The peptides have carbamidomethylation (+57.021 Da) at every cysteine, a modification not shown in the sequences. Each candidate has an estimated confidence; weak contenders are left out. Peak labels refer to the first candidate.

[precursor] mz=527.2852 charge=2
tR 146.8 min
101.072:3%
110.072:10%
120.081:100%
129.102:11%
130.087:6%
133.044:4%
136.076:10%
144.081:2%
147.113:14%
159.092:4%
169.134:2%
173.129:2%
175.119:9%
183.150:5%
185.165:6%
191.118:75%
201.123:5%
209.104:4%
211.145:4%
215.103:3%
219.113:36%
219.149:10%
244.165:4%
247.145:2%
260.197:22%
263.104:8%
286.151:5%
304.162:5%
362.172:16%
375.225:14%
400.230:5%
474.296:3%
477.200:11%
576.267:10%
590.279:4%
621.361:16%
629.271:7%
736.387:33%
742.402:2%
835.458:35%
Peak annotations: 120.081: imm. F | 191.118: a2 | 219.113: b2 | 835.458: y7 | 736.387: y6 | 260.197: y2 | 621.361: y5 | 362.172: int FVD | 375.225: y3 | 147.113: y1 | 477.200: int DFVD | 129.102: y1-H2O | 219.149: int FV-CO | 263.104: int DF | 130.087: y1-NH3 | 215.103: int VD | 474.296: y4 | 247.145: int FV
Interpretation: AFVDFVDIK, 99%
PTMs: none | Formula: C51H76N10O14 | Monoisotopic mass: 1052.5542 Da | Mass error: +1.5 ppm | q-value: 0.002 | Order not fixed by the main ion series: A1-F2

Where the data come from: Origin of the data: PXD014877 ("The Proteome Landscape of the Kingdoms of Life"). Peptides were generated by digestion with trypsin. Instrument: Q Exactive (fragmentation by HCD).